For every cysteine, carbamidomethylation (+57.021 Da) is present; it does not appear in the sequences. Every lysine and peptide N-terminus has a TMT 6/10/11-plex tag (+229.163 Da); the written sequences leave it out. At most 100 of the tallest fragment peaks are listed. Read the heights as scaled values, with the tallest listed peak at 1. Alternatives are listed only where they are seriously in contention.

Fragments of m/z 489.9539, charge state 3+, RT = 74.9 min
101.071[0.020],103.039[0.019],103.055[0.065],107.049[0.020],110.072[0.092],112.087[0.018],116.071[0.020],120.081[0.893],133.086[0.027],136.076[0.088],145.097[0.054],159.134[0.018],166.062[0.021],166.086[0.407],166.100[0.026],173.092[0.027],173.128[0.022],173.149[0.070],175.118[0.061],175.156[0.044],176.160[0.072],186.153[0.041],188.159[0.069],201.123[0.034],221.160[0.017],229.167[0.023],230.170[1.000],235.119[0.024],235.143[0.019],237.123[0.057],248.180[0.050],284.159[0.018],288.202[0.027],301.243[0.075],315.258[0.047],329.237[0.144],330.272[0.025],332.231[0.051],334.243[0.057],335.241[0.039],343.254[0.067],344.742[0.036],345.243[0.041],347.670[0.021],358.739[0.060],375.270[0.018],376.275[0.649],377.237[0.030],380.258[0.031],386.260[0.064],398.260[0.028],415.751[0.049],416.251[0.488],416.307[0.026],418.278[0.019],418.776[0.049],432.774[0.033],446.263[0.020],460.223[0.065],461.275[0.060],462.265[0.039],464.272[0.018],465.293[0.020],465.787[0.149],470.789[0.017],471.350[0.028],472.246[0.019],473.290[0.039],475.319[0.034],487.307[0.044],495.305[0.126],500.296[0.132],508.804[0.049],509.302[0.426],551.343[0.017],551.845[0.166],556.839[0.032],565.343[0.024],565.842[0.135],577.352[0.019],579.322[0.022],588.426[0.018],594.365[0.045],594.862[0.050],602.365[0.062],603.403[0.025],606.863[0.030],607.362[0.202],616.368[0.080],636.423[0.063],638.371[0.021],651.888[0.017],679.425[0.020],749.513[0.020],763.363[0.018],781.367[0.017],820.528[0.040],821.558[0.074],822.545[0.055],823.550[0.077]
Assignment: EKDVSLTAF [secure, 99%]
Modifications: only the fixed ones
Molecular formula: C61[13C]8H112N12[15N]2O20
Precursor mass error: +0.8 ppm
Share of listed intensity explained: 49%
Backbone bonds with an ion: 7 of 8
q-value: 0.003
Stretches of unproven order: E1-K2
Peaks accounted for: 230.17 [cleaved tag], 120.08 [Imm-F], 416.25 [b3++], 509.30 [b5++], 166.09 [y1], 607.36 [b7-H2O++], 465.79 [b4++], 565.84 [b6++], 500.30 [b5-H2O++], 616.37 [b7++], 358.74 [b2++], 237.12 [y2], 556.84 [b6-H2O++], 651.89 [b8++]

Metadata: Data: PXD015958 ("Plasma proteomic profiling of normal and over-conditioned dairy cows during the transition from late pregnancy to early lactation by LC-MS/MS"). The sample analysed here came from Bos taurus. The study asks how the plasma proteome of dairy cows changes during the transition from late pregnancy to early lactation, and whether it differs between over-conditioned (high body condition score) and normal cows. Plasma from 5 cows per group at days -49, +7 and +21 relative to calving was measured by TMT 10plex quantitative proteomics, with a pooled internal standard in each plex. Recorded for this sample: strain: Holstein; material: blood plasma. The digesting enzyme was trypsin. Acquired on Q Exactive Plus.